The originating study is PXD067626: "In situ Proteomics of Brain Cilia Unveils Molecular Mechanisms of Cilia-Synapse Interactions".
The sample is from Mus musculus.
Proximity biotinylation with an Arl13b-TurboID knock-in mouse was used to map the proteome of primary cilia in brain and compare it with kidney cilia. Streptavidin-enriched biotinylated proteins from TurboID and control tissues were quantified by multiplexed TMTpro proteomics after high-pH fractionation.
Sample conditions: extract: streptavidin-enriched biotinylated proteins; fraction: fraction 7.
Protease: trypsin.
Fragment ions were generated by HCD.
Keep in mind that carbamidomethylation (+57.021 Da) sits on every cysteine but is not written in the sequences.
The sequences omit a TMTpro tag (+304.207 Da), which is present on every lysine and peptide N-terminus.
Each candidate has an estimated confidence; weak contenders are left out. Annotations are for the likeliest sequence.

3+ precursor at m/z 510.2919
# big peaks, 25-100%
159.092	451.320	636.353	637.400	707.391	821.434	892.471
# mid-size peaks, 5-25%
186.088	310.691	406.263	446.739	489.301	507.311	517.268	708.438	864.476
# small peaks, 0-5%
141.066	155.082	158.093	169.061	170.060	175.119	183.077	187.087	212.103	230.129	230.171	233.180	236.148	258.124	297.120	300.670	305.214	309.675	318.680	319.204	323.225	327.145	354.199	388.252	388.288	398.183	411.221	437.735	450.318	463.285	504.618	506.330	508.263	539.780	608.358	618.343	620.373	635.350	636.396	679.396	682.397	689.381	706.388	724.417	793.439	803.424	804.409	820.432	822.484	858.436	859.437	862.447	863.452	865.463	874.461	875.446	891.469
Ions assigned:
158.093	internal-AN-CO
159.092	W immonium
186.088	internal-AN
230.129	internal-AW-CO
258.124	internal-AW
305.214	tag ion
310.691	y2-NH3++
319.204	y2++
406.263	b1+
451.320	y1+
489.301	b2-H2O+
504.618	precursor-NH3+++
507.311	b2+
608.358	a3+
618.343	b3-H2O+
620.373	y2-NH3+
636.353	b3+
637.400	y2+
679.396	a4+
689.381	b4-H2O+
707.391	b4+
708.438	y3+
793.439	a5+
803.424	b5-H2O+
804.409	b5-NH3+
821.434	b5+
822.484	y4+
864.476	a6+
874.461	b6-H2O+
875.446	b6-NH3+
892.471	b6+
Top candidate: TTEANAWK (prob. 0.99)
Modifications: only the fixed ones | Chemical formula: C56[13C]14H111N13[15N]4O20 | Calculated mass: 1527.8542 Da | Mass error: -0.2 ppm | Explained intensity: 81% | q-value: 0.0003 | Protein: Streptavidin (P22629) | Position in protein: 138-145 | Species: Streptomyces avidinii | Measured neutral mass: 1527.854 Da | Residues the ladder does not order: none